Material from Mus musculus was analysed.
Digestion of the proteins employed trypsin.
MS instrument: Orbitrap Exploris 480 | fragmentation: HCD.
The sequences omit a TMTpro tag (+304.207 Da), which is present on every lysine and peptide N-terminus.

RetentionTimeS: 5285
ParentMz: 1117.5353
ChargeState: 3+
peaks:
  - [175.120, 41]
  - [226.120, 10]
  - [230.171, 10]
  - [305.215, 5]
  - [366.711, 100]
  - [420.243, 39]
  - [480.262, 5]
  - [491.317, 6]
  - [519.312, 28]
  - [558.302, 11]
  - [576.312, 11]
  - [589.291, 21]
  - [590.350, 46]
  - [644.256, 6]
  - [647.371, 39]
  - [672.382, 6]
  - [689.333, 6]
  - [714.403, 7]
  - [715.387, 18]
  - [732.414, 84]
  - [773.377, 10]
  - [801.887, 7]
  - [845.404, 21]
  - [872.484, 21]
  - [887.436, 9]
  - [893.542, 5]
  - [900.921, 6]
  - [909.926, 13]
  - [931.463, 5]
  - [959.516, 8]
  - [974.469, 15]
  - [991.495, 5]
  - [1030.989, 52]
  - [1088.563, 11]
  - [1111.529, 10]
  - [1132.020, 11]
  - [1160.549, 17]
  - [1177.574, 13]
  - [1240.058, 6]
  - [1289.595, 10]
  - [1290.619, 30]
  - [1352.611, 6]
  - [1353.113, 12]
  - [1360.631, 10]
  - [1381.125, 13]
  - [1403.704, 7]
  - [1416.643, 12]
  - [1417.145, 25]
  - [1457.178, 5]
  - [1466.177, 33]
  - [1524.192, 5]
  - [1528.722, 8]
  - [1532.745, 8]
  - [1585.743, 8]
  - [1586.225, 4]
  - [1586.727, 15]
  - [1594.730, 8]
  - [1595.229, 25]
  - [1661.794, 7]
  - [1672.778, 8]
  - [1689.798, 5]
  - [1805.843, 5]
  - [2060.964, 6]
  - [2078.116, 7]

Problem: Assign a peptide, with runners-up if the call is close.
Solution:
#1 DVAGPQSESDLEESGPAAEWSGDGSGSLRR, 0.99

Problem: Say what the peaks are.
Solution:
175.120 y1
732.414 y7
366.711 y7^2
991.495 y10
1177.574 y11
589.291 y11^2
689.333 y13^2
773.377 y15^2
801.887 y16^2
1689.798 y17
845.404 y17^2
909.926 y18^2
2060.964 y20
1030.989 y20^2
1132.020 y22^2
1240.058 y24^2
1352.611 y26^2
1381.125 y27^2
1416.643 y28^2
1466.177 y29^2
420.243 b1
519.312 b2
590.350 b3
647.371 b4
872.484 b6
959.516 b7
1088.563 b8
1290.619 b10
1403.704 b11
1532.745 b12
1661.794 b13
1805.843 b15
714.403 y7-H2O
715.387 y7-NH3
887.436 y9-NH3
974.469 y10-NH3
1160.549 y11-NH3
1289.595 y12-NH3
1360.631 y13-NH3
1528.722 y15-NH3
1585.743 y16-NH3
1672.778 y17-NH3
900.921 y18-H2O^2
1457.178 y29-H2O^2
491.317 a2
1111.529 precursor-H2O^3
226.120 internal PQ
644.256 internal PQSESD
305.215 cleaved tag
1353.113 y26^2 isotope
1417.145 y28^2 isotope

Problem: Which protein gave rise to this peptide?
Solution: Kinesin light chain 2 (Klc2, O88448), residues 507 to 536.

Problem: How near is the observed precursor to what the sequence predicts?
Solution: The calculated m/z equals 1117.5279; accordingly, the error equals +6.6 ppm.